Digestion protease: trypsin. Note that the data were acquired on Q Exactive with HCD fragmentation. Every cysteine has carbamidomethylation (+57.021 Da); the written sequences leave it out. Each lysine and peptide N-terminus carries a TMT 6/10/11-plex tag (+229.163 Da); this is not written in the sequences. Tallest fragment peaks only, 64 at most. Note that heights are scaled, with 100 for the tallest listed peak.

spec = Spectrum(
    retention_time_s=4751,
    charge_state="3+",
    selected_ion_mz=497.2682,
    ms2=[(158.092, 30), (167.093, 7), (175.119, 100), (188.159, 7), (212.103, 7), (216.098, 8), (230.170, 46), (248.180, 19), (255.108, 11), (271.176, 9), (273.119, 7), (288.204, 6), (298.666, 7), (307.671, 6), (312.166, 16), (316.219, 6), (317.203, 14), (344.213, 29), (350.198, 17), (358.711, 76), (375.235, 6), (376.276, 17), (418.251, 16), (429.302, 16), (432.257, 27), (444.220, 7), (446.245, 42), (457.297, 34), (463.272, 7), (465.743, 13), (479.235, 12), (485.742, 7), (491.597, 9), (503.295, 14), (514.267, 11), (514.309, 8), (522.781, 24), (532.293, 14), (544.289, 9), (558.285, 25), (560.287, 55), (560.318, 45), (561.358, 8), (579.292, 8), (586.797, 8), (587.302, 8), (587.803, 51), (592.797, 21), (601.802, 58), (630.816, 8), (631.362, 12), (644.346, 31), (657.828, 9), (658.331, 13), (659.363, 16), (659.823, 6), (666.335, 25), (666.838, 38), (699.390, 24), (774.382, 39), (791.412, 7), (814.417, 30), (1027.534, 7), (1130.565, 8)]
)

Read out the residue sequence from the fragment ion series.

Precursor neutral mass is 1488.783 Da (m/z 497.2682, charge state 3+).

y series, reading in from the C-terminus, initial value water plus a proton (19.018):
y1 175.119: +156.101 = R
y2 288.204: +113.085 = L/I
y3 375.235: +87.031 = S
y4 432.257: +57.022 = G
y5 503.295: +71.038 = A
y6 560.318: +57.023 = G
Gap between the last y ion and the whole peptide (MH+): 929.47 = an unread stretch

b ladder, starting at 1.007 for a proton, read from the N-terminus:
b1 317.203: +316.196 = S with the terminal +229.16
b2 446.245: +129.042 = E
b3 560.287: +114.042 = N
b5 774.382: +214.095 = a gap (could be D + V, in either order)

Across the two ladders, b 774.382 to the complement of y 560.318: 156.10 = R

Putting the steps together: SEN<214.095>RGAGSLR. This is not a full sequence. L stands for leucine or isoleucine, which have the same mass.

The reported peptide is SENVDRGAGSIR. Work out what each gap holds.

214.095 Da is VD, whose residues add up to 214.095.
The peptide's calculated mass is 1488.785 Da.

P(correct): 99%
Peak annotations: y1-NH3+ = 158.09, y1+ = 175.12, internal AGS = 216.10, cleaved tag = 230.17, y2-NH3+ = 271.18, internal GAGS = 273.12, y2+ = 288.20, b1+ = 317.20, y7-NH3++ = 350.20, y7++ = 358.71, y3+ = 375.24, a2+ = 418.25, y4+ = 432.26, b2+ = 446.25, b6++ = 465.74, b7-NH3++ = 485.74, parent-NH3+++ = 491.60, y5+ = 503.30, y10-NH3++ = 514.27, y10++ = 522.78, a3+ = 532.29, b9++ = 558.29, b3+ = 560.29, y6+ = 560.32, y11++ = 587.30, b10-H2O++ = 592.80, b10++ = 601.80, y7-NH3+ = 699.39, b5+ = 774.38, y8-NH3+ = 814.42, y10-NH3+ = 1027.53